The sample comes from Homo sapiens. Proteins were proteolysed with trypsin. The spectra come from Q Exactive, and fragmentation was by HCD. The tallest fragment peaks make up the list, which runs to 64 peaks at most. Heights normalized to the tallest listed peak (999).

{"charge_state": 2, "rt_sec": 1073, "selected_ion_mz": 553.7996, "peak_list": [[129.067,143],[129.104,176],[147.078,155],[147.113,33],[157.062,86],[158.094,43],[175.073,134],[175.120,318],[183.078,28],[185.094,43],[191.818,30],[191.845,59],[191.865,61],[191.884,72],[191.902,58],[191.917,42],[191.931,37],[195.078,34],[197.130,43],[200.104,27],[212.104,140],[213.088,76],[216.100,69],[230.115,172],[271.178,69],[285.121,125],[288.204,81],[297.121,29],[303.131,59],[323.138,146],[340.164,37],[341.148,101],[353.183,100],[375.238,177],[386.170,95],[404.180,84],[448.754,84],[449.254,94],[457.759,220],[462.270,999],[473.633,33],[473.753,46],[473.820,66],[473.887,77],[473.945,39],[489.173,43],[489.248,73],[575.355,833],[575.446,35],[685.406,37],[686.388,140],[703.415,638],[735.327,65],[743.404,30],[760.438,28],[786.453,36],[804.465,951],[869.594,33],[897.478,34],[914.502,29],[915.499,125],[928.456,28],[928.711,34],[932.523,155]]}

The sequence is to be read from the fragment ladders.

Precursor: m/z 553.7996; charge: 2+; neutral mass: 1105.585 Da.

Series: y; read from: C-terminus; start: water plus a proton (19.018):
y1 175.120: +156.102 = R
y2 288.204: +113.084 = L/I
y3 375.238: +87.034 = S
y4 462.270: +87.032 = S
y5 575.355: +113.085 = L/I
y6 703.415: +128.060 = Q
y7 804.465: +101.050 = T
y8 932.523: +128.058 = Q
Gap between the last y ion and the whole peptide (MH+): 174.07 = perhaps S + S

b ions in order from the N-terminus, measured from a proton (1.007):
b2 175.073: +174.066 = a mass that would fit A + C, or S + S
b3 303.131: +128.058 = Q
b4 404.180: +101.049 = T

That gives <gap 174.066>QTQLSSLR; these steps do not settle the rest. L is written for L/I.

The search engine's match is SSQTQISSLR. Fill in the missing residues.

174.066 Da is SS, whose residues add up to 174.064.
Total: 1105.573 Da calculated, 1105.585 Da from the precursor.

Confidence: 0.99
Fragment assignments: 147.078 = a2 | 157.062 = b2-H2O | 158.094 = y1-NH3 | 175.073 = b2 | 175.120 = y1 | 212.104 = internal QT-H2O | 216.100 = internal SQ | 230.115 = internal QT | 271.178 = y2-NH3 | 285.121 = b3-H2O | 288.204 = y2 | 303.131 = b3 | 375.238 = y3 | 386.170 = b4-H2O | 404.180 = b4 | 457.759 = y8-H2O^2 | 462.270 = y4 | 575.355 = y5 | 685.406 = y6-H2O | 686.388 = y6-NH3 | 703.415 = y6 | 786.453 = y7-H2O | 804.465 = y7 | 915.499 = y8-NH3 | 932.523 = y8